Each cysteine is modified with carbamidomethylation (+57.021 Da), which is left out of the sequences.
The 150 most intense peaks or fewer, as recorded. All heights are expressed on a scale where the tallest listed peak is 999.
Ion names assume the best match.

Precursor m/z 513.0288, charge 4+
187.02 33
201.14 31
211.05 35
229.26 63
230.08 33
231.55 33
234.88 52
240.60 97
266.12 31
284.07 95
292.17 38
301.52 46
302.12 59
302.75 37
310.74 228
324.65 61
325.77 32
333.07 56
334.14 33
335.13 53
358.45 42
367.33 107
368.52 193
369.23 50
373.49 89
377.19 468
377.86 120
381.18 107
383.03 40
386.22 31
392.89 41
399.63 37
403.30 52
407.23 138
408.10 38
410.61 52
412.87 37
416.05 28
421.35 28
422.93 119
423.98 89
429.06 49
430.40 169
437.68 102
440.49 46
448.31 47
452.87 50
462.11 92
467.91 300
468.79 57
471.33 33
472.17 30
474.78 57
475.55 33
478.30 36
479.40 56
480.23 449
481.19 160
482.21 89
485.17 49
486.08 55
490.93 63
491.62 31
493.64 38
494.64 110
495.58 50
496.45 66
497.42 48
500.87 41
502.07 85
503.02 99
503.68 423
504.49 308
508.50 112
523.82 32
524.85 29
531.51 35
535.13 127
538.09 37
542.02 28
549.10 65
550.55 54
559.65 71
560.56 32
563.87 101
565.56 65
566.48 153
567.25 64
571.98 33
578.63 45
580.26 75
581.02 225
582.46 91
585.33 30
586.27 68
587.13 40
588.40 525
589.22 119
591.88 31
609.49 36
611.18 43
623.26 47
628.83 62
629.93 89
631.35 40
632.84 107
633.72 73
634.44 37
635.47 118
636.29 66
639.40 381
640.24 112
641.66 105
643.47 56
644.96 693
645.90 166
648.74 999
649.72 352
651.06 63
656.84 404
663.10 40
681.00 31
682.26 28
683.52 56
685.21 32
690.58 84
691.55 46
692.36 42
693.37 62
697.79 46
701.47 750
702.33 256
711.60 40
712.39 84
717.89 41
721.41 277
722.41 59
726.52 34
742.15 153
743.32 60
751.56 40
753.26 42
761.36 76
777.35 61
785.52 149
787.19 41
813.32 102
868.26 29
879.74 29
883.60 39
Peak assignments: 284.07 (y2); 480.23 (y4); 377.19 (y6²⁺); 588.40 (y10²⁺); 644.96 (y11²⁺); 430.40 (y11³⁺); 701.47 (y12²⁺); 292.17 (b2); 761.36 (b6); 381.18 (b6²⁺); 535.13 (b9²⁺); 648.74 (b11²⁺); 785.52 (b13²⁺); 582.46 (b10-H2O²⁺); 742.15 (b12²⁺ or y13-H2O²⁺); 481.19 (y4 isotope)
Match: YKQEVLLGHLDWSPVHK [confident]
Molecular formula: C96H145N25O25
Calculated monoisotopic mass: 2048.0843 Da
Bond coverage: 8 of 16
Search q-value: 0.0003
Measured neutral mass: 2048.086 Da
Residues the ladder does not order: Y1-K2, Q3-V5, G8-H9, L10-D11, W12-S13, P14-V15, H16-K17

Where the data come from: The proteins had been digested by trypsin. Peptide fragmentation: CID. The fragment scans are low resolution (about ±0.5 m/z).